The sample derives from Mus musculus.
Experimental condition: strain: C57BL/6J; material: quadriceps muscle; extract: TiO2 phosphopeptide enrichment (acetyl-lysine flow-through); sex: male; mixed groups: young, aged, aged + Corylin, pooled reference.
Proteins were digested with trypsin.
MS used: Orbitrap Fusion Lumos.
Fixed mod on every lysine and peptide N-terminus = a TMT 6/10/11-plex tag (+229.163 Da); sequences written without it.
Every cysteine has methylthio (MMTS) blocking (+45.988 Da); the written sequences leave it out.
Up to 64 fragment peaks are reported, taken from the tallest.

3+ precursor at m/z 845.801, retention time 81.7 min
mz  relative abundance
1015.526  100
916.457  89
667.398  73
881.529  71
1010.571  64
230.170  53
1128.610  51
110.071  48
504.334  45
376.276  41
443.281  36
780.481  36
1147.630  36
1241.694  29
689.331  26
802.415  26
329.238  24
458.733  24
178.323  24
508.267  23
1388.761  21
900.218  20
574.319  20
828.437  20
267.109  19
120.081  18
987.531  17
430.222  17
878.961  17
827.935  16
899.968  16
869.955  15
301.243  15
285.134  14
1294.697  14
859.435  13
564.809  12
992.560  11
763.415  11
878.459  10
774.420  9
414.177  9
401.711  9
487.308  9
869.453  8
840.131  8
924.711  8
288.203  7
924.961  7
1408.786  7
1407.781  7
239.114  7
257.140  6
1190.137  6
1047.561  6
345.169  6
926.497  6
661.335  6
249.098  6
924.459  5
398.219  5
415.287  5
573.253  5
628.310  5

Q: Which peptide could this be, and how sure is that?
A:
* VNPCIGGVILFHETLYQK, probability 0.99

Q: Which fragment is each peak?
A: 376.276 (y1+) | 504.334 (y2+) | 667.398 (y3+) | 780.481 (y4+) | 881.529 (y5+) | 1010.571 (y6+) | 1147.630 (y7+) | 574.319 (y7++) | 1294.697 (y8+) | 1407.781 (y9+) | 329.238 (b1+) | 443.281 (b2+) | 689.331 (b4+) | 802.415 (b5+) | 859.435 (b6+) | 916.457 (b7+) | 1015.526 (b8+) | 1128.610 (b9+) | 1241.694 (b10+) | 1388.761 (b11+) | 763.415 (b12++) | 827.935 (b13++) | 878.459 (b14++) | 487.308 (y2-NH3+) | 992.560 (y6-H2O+) | 869.453 (b14-H2O++) | 301.243 (a1+) | 415.287 (a2+) | 661.335 (a4+) | 774.420 (a5+) | 987.531 (a8+) | 840.131 (precursor-NH3+++) | 239.114 (int. HE-CO) | 249.098 (int. HE-H2O) | 257.140 (int. FH-CO) | 267.109 (int. HE) | 285.134 (int. FH) | 398.219 (int. LFH) | 414.177 (int. FHE) | 573.253 (int. PCIGGV) | 110.071 (imm. H) | 120.081 (imm. F) | 230.170 (intact tag) | 828.437 (b13++ 13C) | 869.955 (b14-H2O++ 13C) | 878.961 (b14++ 13C) | 1408.786 (y9+ 13C)